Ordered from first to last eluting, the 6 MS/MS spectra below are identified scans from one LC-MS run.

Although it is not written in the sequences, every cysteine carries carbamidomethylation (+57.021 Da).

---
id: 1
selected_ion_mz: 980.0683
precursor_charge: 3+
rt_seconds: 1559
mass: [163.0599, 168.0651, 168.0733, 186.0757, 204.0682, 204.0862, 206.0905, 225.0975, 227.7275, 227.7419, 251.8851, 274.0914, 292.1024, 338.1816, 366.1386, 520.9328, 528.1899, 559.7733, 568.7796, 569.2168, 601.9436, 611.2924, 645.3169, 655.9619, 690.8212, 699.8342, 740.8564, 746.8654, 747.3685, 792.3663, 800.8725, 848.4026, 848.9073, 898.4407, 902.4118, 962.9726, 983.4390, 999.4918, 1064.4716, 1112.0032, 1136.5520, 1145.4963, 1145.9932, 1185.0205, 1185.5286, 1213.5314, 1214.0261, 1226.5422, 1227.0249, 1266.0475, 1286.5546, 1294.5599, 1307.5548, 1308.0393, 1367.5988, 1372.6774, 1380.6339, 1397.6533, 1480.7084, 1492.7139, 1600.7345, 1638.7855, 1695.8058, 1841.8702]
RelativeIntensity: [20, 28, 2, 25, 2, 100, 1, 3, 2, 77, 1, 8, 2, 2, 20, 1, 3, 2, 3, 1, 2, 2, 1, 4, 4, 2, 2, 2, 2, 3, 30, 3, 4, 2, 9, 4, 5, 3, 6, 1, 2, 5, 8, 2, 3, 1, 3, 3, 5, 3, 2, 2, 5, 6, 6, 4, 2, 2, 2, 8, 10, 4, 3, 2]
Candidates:
- FNHTCLTFTTR plus an N-glycan near 1541 Da; its composition is open (0.90)
Marked peaks: oxonium HexNAc-2H2O at 168.0651 | oxonium HexNAc-H2O at 186.0757 | oxonium HexNAc at 204.0862 | oxonium HexHexNAc at 366.1386 | oxonium Hex2HexNAc at 528.1899 | y9-H2O++ at 559.7733 | y9++ at 568.7796 | Y2+++ at 601.9436 | Y3+++ at 655.9619 | Y1++ at 800.8725 | y7 at 898.4407 | Y2++ at 902.4118 | Y3++ at 983.4390 | y8 at 999.4918 | Y4++ at 1064.4716 | y9 at 1136.5520 | Y5++ at 1145.4963 | Y5++ 13C at 1145.9932 | Y0 at 1397.6533 | Y1 at 1600.7345

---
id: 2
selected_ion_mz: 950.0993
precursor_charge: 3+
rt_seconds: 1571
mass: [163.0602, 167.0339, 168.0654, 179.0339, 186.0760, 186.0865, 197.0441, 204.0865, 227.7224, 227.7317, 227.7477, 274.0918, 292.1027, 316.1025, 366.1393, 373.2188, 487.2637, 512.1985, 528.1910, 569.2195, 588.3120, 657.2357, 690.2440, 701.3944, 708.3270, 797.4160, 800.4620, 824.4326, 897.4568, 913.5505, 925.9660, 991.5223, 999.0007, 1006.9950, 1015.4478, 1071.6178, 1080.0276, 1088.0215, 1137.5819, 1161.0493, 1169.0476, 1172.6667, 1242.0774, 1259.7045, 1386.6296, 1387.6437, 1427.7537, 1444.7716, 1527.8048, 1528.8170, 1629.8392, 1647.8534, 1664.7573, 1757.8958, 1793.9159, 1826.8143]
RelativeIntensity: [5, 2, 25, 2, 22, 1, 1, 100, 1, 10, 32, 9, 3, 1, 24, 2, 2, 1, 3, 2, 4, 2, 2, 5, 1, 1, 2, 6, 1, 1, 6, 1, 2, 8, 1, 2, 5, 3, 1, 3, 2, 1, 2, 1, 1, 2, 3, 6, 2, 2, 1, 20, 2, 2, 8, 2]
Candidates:
- ANSTGTLVITNPTR with an N-glycan of about 1404 Da, composition not settled (0.90)
Marked peaks: oxonium HexNAc-2H2O at 168.0654 | oxonium HexNAc-H2O at 186.0760 | b2 at 186.0865 | oxonium HexNAc at 204.0865 | oxonium HexHexNAc at 366.1393 | y3 at 373.2188 | y4 at 487.2637 | oxonium HexHexNAcFuc at 512.1985 | oxonium Hex2HexNAc at 528.1910 | y5 at 588.3120 | y6 at 701.3944 | y7 at 800.4620 | Y1++ at 824.4326 | Y1+Fuc++ at 897.4568 | y8 at 913.5505 | Y2++ at 925.9660 | Y2+Fuc++ at 999.0007 | Y3++ at 1006.9950 | y10 at 1071.6178 | Y4++ at 1088.0215 | Y5++ at 1169.0476 | y11 at 1172.6667 | y12 at 1259.7045 | Y0 at 1444.7716 | Y1 at 1647.8534 | Y1+Fuc at 1793.9159

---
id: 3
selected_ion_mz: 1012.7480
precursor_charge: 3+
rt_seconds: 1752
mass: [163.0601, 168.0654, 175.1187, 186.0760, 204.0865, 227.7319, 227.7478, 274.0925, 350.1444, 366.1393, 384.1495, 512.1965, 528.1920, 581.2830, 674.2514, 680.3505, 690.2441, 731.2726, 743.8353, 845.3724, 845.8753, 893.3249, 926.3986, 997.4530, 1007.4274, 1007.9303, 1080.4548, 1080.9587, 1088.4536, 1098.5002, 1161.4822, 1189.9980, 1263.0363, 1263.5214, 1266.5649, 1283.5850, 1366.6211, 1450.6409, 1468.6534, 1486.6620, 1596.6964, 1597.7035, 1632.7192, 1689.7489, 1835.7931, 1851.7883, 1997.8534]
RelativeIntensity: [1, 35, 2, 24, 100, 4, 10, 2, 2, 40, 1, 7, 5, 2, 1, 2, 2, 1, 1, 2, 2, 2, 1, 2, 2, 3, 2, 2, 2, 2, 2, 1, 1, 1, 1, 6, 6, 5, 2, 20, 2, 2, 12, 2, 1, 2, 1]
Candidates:
- NATGMEVGWYR plus an N-glycan near 1753 Da; its composition is open (0.90)
Marked peaks: oxonium HexNAc-2H2O at 168.0654 | y1 at 175.1187 | oxonium HexNAc-H2O at 186.0760 | oxonium HexNAc at 204.0865 | oxonium HexHexNAc at 366.1393 | oxonium HexHexNAcFuc at 512.1965 | oxonium Hex2HexNAc at 528.1920 | y4 at 581.2830 | y5 at 680.3505 | Y1++ at 743.8353 | Y2++ at 845.3724 | Y2++ 13C at 845.8753 | Y3++ at 926.3986 | y8 at 997.4530 | Y4++ at 1007.4274 | Y4++ 13C at 1007.9303 | Y5++ at 1088.4536 | y9 at 1098.5002 | Y0 at 1283.5850 | Y1 at 1486.6620 | Y1+Fuc at 1632.7192 | Y2 at 1689.7489 | Y2+Fuc at 1835.7931 | Y3 at 1851.7883

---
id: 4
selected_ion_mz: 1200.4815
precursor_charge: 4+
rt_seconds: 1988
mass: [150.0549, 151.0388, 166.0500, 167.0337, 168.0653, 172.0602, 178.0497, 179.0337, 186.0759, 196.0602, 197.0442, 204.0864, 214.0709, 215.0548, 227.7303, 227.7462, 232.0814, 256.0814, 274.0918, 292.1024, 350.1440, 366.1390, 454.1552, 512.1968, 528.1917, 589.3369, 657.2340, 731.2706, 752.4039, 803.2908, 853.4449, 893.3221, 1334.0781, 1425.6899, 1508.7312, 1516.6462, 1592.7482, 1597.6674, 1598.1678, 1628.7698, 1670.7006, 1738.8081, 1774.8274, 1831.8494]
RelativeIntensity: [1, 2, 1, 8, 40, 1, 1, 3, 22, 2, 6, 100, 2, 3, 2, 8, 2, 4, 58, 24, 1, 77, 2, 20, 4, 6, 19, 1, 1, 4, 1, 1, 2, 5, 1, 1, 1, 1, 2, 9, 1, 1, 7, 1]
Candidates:
- N[Glycan:HexNAc6Hex7Fuc1NeuAc3]ESLETYPLTMK selected as M+1 (0.90)
Marked peaks: oxonium HexNAc-2H2O at 168.0653 | oxonium HexNAc-H2O at 186.0759 | oxonium HexNAc at 204.0864 | oxonium NeuAc-H2O at 274.0918 | oxonium NeuAc at 292.1024 | oxonium HexHexNAc at 366.1390 | oxonium HexHexNAcFuc at 512.1968 | oxonium Hex2HexNAc at 528.1917 | y5 at 589.3369 | oxonium HexHexNAcNeuAc at 657.2340 | y6 at 752.4039 | y7 at 853.4449 | Y0 at 1425.6899 | Y1 at 1628.7698 | Y1+Fuc at 1774.8274 | Y2 at 1831.8494

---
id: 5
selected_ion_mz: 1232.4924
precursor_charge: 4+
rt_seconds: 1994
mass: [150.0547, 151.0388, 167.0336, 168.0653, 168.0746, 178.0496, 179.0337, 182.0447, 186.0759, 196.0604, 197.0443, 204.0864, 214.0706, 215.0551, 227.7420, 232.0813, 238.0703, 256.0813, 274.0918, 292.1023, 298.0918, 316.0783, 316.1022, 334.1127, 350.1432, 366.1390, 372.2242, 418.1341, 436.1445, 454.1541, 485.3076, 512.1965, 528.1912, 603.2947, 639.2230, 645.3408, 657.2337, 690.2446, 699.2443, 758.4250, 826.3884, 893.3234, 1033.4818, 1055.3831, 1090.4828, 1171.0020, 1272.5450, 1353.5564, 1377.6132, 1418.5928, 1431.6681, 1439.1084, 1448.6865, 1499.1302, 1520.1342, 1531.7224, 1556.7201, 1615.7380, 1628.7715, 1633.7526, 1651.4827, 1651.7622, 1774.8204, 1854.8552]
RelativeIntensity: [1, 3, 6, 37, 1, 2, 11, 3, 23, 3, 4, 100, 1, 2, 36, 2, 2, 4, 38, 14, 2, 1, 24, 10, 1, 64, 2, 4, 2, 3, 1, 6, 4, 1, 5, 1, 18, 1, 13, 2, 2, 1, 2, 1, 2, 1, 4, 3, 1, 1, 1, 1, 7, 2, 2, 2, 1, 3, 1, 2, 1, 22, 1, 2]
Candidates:
- NSTLCDLCIGPAK, glycosylated (about 3477 Da of glycan, composition uncertain), taking the precursor as the M+1 isotope peak (0.90)
Marked peaks: oxonium HexNAc-2H2O at 168.0653 | oxonium HexNAc-H2O at 186.0759 | oxonium HexNAc at 204.0864 | oxonium NeuAc-H2O at 274.0918 | oxonium NeuAc at 292.1023 | oxonium HexHexNAc at 366.1390 | y4 at 372.2242 | y5 at 485.3076 | oxonium HexHexNAcFuc at 512.1965 | oxonium Hex2HexNAc at 528.1912 | y6 at 645.3408 | oxonium HexHexNAcNeuAc at 657.2337 | y7 at 758.4250 | Y1++ at 826.3884 | y9 at 1033.4818 | Y5++ at 1171.0020 | Y0 at 1448.6865 | Y1 at 1651.7622 | Y2 at 1854.8552

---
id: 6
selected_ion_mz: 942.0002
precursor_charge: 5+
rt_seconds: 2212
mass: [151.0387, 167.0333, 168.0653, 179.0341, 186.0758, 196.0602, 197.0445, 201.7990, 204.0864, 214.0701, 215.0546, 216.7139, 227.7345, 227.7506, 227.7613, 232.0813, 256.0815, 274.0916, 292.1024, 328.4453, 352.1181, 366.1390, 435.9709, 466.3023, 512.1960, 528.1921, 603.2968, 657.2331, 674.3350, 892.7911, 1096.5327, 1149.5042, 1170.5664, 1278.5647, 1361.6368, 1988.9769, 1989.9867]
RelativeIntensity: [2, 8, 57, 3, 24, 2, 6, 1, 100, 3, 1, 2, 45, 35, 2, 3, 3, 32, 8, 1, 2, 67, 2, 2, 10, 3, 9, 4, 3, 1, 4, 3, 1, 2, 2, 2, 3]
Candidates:
- AVISLLN[Glycan:HexNAc5Hex6Fuc1NeuAc2]ETMNEAPEETK selected as M+1 (0.90)
Marked peaks: oxonium HexNAc-2H2O at 168.0653 | oxonium HexNAc-H2O at 186.0758 | oxonium HexNAc at 204.0864 | oxonium NeuAc-H2O at 274.0916 | oxonium NeuAc at 292.1024 | oxonium HexHexNAc at 366.1390 | b5-H2O at 466.3023 | oxonium HexHexNAcFuc at 512.1960 | oxonium Hex2HexNAc at 528.1921 | y5 at 603.2968 | oxonium HexHexNAcNeuAc at 657.2331 | y6 at 674.3350 | Y1++ at 1096.5327 | y10 at 1149.5042 | y11 at 1278.5647 | Y0 at 1988.9769 | Y0 13C at 1989.9867

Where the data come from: Protein digestion was performed with trypsin. Fragmentation | HCD.